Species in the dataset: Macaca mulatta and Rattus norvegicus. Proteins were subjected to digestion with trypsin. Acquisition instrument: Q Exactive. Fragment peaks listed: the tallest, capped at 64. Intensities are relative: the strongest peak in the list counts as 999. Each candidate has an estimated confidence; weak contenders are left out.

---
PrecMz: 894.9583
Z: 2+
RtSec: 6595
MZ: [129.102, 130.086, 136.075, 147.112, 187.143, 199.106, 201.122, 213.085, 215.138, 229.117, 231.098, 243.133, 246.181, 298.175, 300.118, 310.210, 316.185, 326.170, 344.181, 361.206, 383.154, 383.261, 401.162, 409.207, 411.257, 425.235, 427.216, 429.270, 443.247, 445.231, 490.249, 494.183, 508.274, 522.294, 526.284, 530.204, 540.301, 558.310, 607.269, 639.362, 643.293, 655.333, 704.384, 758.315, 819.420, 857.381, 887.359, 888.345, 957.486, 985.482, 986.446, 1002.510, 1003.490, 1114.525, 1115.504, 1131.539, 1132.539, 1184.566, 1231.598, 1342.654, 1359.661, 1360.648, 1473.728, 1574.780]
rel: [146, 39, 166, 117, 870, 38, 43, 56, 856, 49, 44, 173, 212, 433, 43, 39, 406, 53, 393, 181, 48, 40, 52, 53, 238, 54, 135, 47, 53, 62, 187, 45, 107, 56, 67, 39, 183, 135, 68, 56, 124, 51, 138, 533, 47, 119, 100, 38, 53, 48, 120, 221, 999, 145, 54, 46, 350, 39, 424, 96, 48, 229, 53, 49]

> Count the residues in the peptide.
Residues: 16.

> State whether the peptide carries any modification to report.
None to report.

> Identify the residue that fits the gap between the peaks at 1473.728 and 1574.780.
Subtraction gives 101.052, which matches the residue mass of threonine (T) (101.048).

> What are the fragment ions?
a2 at 187.143 | b2 at 215.138 | b3-H2O at 298.175 | y11 at 1231.598 | b3 at 316.185 | y3-NH3 at 344.181 | y10 at 1132.539 | b4-H2O at 411.257 | y12 at 1360.648 | y2 at 246.181 | y4 at 490.249 | b5-H2O at 540.301 | y3 at 361.206 | int. LE at 243.133 | y1-H2O at 129.102 | y10-H2O at 1114.525 | b5 at 558.310 | y9-H2O at 986.446 | y1 at 147.112 | y12-H2O at 1342.654 | b6-H2O at 639.362 | y10-NH3 at 1115.504 | y13 at 1473.728 | int. TLEV at 443.247 | int. PSDT at 401.162 | y14 at 1574.780 | int. EV at 229.117 | b4 at 429.270 | int. PSD at 300.118 | int. EV-CO at 201.122 | y1-NH3 at 130.086

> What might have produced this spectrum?
  TITLEVKPSDTNEDVK 0.90